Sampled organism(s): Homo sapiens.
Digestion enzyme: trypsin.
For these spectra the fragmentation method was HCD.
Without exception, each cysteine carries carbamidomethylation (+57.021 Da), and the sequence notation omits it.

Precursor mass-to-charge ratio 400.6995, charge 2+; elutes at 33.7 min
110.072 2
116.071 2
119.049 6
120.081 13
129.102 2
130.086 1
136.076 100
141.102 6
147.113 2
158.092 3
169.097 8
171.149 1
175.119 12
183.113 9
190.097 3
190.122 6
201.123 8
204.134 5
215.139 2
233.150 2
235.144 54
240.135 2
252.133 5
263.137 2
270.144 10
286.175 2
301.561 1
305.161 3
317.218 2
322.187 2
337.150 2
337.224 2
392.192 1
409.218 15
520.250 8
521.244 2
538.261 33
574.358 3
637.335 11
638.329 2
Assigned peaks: 175.119 y1 +R, 322.187 y2 +F, 409.218 y3 +S, 538.261 y4 +E, 637.335 y5 +V, 263.137 b2 +YV, 158.092 y1-17, 305.161 y2-17, 520.250 y4-18, 235.144 a2, 120.081 Imm-F, 136.076 Imm-Y
Best match: YVESFR, 99%
Elemental formula: C37H53N9O11
Theoretical neutral mass: 799.3865 Da
Mass error: -2.5 ppm
Cleavages seen: 5 of 5
Source protein: Histamine N-methyltransferase (HNMT, P50135)
Organism: Homo sapiens
Neutral mass: 799.384 Da
Stretches of unproven order: none